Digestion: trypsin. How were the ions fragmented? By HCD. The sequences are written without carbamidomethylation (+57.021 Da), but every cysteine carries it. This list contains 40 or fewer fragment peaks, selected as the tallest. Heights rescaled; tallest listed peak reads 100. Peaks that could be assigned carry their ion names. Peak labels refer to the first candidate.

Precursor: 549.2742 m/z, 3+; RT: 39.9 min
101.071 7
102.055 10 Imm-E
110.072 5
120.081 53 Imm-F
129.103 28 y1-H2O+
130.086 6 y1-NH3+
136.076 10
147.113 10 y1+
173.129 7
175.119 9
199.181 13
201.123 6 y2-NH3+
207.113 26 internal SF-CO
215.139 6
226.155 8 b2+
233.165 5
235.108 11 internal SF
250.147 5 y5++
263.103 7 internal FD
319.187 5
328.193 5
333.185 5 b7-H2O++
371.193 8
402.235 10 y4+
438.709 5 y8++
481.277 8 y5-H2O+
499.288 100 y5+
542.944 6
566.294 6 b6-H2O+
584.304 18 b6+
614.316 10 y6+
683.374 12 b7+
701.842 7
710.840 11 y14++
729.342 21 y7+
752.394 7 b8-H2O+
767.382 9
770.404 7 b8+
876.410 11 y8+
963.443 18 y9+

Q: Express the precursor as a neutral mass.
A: Mass (neutral) 1644.801 Da, computed as (m/z − 1.00728) × 3.

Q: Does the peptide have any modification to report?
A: No reportable modification.

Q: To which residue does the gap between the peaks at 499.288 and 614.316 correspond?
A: A difference of 115.028 is observed; it matches aspartate (D), residue mass 115.027.

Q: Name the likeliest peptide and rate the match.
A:
* PKGEATVSFDDPPSAK: firm, 99%

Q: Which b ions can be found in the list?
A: b2, b6, b7 and b8.

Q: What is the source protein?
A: TATA-binding protein-associated factor 2N (TAF15, Q92804), residues 282 to 297.

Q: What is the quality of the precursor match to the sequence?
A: Error +0.8 ppm vs. calculated m/z 549.2738.